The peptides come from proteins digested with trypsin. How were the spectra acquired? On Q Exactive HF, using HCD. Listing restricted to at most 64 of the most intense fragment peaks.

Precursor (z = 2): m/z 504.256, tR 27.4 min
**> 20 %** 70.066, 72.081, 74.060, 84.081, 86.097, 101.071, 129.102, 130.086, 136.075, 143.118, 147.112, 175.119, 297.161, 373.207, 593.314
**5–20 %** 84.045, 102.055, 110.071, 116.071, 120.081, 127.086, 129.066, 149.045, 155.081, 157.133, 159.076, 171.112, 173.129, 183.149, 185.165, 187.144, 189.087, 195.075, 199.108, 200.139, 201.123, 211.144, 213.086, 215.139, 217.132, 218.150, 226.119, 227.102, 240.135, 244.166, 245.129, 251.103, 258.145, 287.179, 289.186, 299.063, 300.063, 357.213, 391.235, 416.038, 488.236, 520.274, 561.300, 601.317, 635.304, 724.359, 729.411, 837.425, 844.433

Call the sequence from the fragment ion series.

The 2+ precursor at m/z 504.256 corresponds to a neutral mass of 1006.497 Da.

y series, reading in from the C-terminus, initial value water plus a proton (19.018):
y1 147.112: +128.094 = K
y3 373.207: +226.095 = a gap that fits E + P (order open)
y4 488.236: +115.029 = D
y5 601.317: +113.081 = L/I
y6 729.411: +128.094 = K
y7 844.433: +115.022 = D
Interval from the last y ion to the full peptide (MH+): 163.07 = Y

Beginning at a proton (1.007), read the b ions from the N-terminus:
b(n) 520.274: +519.267 = a gap of unknown composition
b(n) 635.304: +115.030 = D
Whole peptide (MH+, less water) minus the last b ion: 354.19 = a gap of unknown composition

These steps get as far as YDKLD[226.095]K, leaving the gaps open. Read L as L or I.

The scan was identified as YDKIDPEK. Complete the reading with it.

PE accounts for the 226.095 gap (calc. 226.095).
Whole peptide: calculated 1006.497 Da, measured 1006.497.

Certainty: 0.99
Fragment matches: 86.10 L/I immonium, 129.10 y1-H2O, 70.07 P immonium, 136.08 Y immonium, 373.21 y3, 84.08 K-NH3 immonium, 147.11 y1, 130.09 y1-NH3, 635.30 b5, 84.05 E-H2O immonium, 102.06 E immonium, 601.32 y5, 357.21 internal DKI, 258.15 y2-H2O, 844.43 y7, 729.41 y6, 520.27 b4, 251.10 a2, 488.24 y4